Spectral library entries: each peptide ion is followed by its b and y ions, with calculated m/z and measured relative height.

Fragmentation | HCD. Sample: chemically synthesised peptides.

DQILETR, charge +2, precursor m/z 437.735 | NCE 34
m=175.119;h=59 y1
m=244.093;h=100 b2
m=259.650;h=2 y4(2+)
m=276.167;h=43 y2
m=357.177;h=9 b3
m=405.209;h=40 y3
m=518.293;h=88 y4
m=631.377;h=68 y5

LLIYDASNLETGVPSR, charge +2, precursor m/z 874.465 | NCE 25
m=175.119;h=2 y1
m=227.175;h=40 b2
m=262.151;h=1 y2
m=340.259;h=18 b3
m=359.204;h=100 y3
m=458.272;h=4 y4
m=503.323;h=3 b4
m=515.294;h=12 y5
m=616.341;h=17 y6
m=618.350;h=5 b5
m=689.387;h=4 b6
m=704.839;h=4 y13(2+)
m=745.384;h=17 y7
m=761.381;h=5 y14(2+)
m=776.419;h=2 b7
m=858.468;h=9 y8
m=890.462;h=3 b8
m=972.511;h=10 y9
m=1003.546;h=5 b9
m=1059.543;h=19 y10
m=1130.580;h=20 y11
m=1132.589;h=3 b10
m=1233.636;h=2 b11
m=1245.607;h=23 y12
m=1290.658;h=2 b12
m=1389.726;h=7 b13
m=1408.670;h=28 y13
m=1521.754;h=7 y14

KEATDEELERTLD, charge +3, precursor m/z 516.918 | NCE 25
m=134.045;h=52 y1
m=247.129;h=9 y2
m=258.145;h=2 b2
m=317.164;h=2 y5(2+)
m=329.182;h=5 b3
m=337.653;h=8 b6(2+)
m=348.177;h=3 y3
m=373.706;h=37 y6(2+)
m=402.175;h=16 b7(2+)
m=430.230;h=6 b4
m=438.227;h=3 y7(2+)
m=458.717;h=5 b8(2+)
m=504.278;h=28 y4
m=523.238;h=2 b9(2+)
m=545.257;h=31 b5
m=601.288;h=16 b10(2+)
m=633.320;h=100 y5
m=646.304;h=2 y11(2+)
m=651.812;h=71 b11(2+)
m=674.299;h=48 b6
m=708.354;h=74 b12(2+)
m=746.404;h=56 y6
m=803.342;h=74 b7
m=875.447;h=9 y7
m=916.426;h=5 b8

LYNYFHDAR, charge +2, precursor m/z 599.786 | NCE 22
m=175.119;h=5 y1
m=246.156;h=79 y2
m=277.155;h=37 b2
m=323.159;h=1 y5(2+)
m=361.183;h=18 y3
m=391.198;h=33 b3
m=404.690;h=4 y6(2+)
m=461.712;h=95 y7(2+)
m=498.242;h=47 y4
m=543.244;h=71 y8(2+)
m=554.261;h=14 b4
m=645.310;h=64 y5
m=701.329;h=7 b5
m=808.374;h=42 y6
m=838.388;h=11 b6
m=922.417;h=100 y7
m=953.415;h=58 b7
m=1024.452;h=6 b8
m=1085.480;h=9 y8

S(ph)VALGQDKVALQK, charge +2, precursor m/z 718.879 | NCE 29
m=147.113;h=23 y1
m=267.074;h=19 b2
m=275.171;h=21 y2
m=338.111;h=57 b3
m=388.255;h=11 y3
m=451.195;h=4 b4
m=459.293;h=19 y4
m=493.785;h=27 y9(2+)
m=550.327;h=60 y10(2+)
m=558.361;h=6 y5
m=585.846;h=95 y11(2+)
m=635.380;h=21 y12(2+)
m=686.456;h=15 y6
m=801.483;h=17 y7
m=929.541;h=18 y8
m=978.466;h=4 b9
m=986.563;h=100 y9
m=1049.503;h=7 b10
m=1099.647;h=37 y10
m=1162.587;h=7 b11
m=1170.684;h=10 y11

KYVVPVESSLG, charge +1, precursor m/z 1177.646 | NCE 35
m=189.123;h=4 y2
m=276.155;h=4 y3
m=292.166;h=11 b2
m=363.187;h=2 y4
m=391.234;h=44 b3
m=490.302;h=100 b4
m=492.230;h=10 y5
m=587.355;h=12 b5
m=591.298;h=2 y6
m=686.424;h=12 b6
m=688.351;h=94 y7
m=787.420;h=14 y8
m=815.466;h=16 b7
m=902.498;h=7 b8
m=989.530;h=7 b9
m=1102.614;h=7 b10

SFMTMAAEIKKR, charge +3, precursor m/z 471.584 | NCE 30
m=175.119;h=20 y1
m=235.108;h=40 b2
m=272.700;h=4 y4(2+)
m=303.214;h=7 y2
m=366.148;h=3 b3
m=372.740;h=8 y6(2+)
m=408.259;h=27 y7(2+)
m=431.309;h=11 y3
m=467.196;h=1 b4
m=473.779;h=45 y8(2+)
m=524.303;h=80 y9(2+)
m=544.393;h=14 y4
m=589.823;h=100 y10(2+)
m=663.357;h=5 y11(2+)
m=673.436;h=16 y5
m=744.473;h=28 y6
m=815.510;h=37 y7
m=946.550;h=18 y8
m=1047.598;h=6 y9

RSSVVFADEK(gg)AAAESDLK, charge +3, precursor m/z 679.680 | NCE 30
m=147.113;h=28 y1
m=260.197;h=54 y2
m=331.172;h=2 b3
m=338.692;h=4 b6(2+)
m=374.211;h=4 b7(2+)
m=375.224;h=6 y3
m=430.241;h=27 b4
m=462.256;h=24 y4
m=523.777;h=14 y9(2+)
m=529.309;h=81 b5
m=588.299;h=6 y10(2+)
m=591.298;h=17 y5
m=617.315;h=5 b10(2+)
m=662.336;h=46 y6
m=676.378;h=63 b6
m=688.352;h=4 b12(2+)
m=733.373;h=82 y7
m=747.415;h=40 b7
m=788.392;h=5 b14(2+)
m=804.410;h=100 y8
m=862.442;h=58 b8
m=991.484;h=40 b9
m=1046.548;h=10 y9

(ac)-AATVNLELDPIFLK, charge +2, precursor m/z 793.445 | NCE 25
m=147.113;h=11 y1
m=185.092;h=10 b2
m=260.197;h=17 y2
m=286.140;h=45 b3
m=385.208;h=46 b4
m=407.265;h=30 y3
m=499.251;h=28 b5
m=520.349;h=1 y4
m=601.345;h=4 y10(2+)
m=612.335;h=56 b6
m=617.402;h=61 y5
m=650.879;h=3 y11(2+)
m=701.403;h=5 y12(2+)
m=732.429;h=39 y6
m=736.922;h=1 y13(2+)
m=741.378;h=25 b7
m=845.513;h=45 y7
m=854.462;h=7 b8
m=969.489;h=2 b9
m=974.556;h=81 y8
m=1066.542;h=2 b10
m=1087.640;h=33 y9
m=1201.683;h=100 y10
m=1300.751;h=17 y11
m=1326.694;h=2 b12
m=1401.799;h=1 y12

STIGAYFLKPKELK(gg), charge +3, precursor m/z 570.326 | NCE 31
m=189.087;h=46 b2
m=261.156;h=29 y1
m=359.193;h=2 b4
m=364.719;h=1 y5(2+)
m=374.240;h=12 y2
m=428.766;h=2 y6(2+)
m=503.282;h=2 y3
m=558.842;h=9 y8(2+)
m=631.377;h=3 y4
m=640.374;h=16 y9(2+)
m=675.893;h=34 y10(2+)
m=704.403;h=100 y11(2+)
m=728.430;h=45 y5
m=760.945;h=68 y12(2+)
m=811.469;h=3 y13(2+)
m=856.525;h=19 y6
m=969.609;h=11 y7
m=1116.678;h=7 y8
m=1279.741;h=2 y9

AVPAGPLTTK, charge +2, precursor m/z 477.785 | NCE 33
m=147.113;h=7 y1
m=171.113;h=10 b2
m=248.160;h=5 y2
m=268.166;h=2 b3
m=349.208;h=7 y3
m=392.732;h=100 y8(2+)
m=559.345;h=9 y5
m=616.366;h=51 y6
m=687.404;h=57 y7
m=784.456;h=41 y8

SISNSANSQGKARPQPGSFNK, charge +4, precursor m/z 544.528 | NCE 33
m=131.081;h=5 y2(2+)
m=147.113;h=22 y1
m=201.123;h=66 b2
m=261.156;h=19 y2
m=288.155;h=7 b3
m=408.224;h=5 y3
m=437.725;h=2 y8(2+)
m=489.230;h=1 b5
m=495.256;h=5 y4
m=501.267;h=9 y14(3+)
m=515.775;h=6 y9(2+)
m=539.281;h=17 y15(3+)
m=551.294;h=26 y10(2+)
m=552.278;h=4 y5
m=562.961;h=22 y16(3+)
m=591.971;h=52 y17(3+)
m=615.341;h=5 y11(2+)
m=629.986;h=27 y18(3+)
m=643.852;h=53 y12(2+)
m=649.330;h=28 y6
m=651.331;h=2 b13(2+)
m=658.996;h=100 y19(3+)
m=699.858;h=8 b14(2+)
m=707.881;h=22 y13(2+)
m=751.397;h=52 y14(2+)
m=777.389;h=1 y7
m=808.419;h=65 y15(2+)
m=840.924;h=2 b17(2+)
m=843.937;h=45 y16(2+)
m=874.442;h=13 y8
m=884.440;h=3 b18(2+)
m=887.453;h=57 y17(2+)
m=889.401;h=2 b9
m=944.475;h=2 y18(2+)
m=1030.543;h=2 y9
m=1101.580;h=4 y10
m=1286.696;h=3 y12
m=1398.708;h=1 b14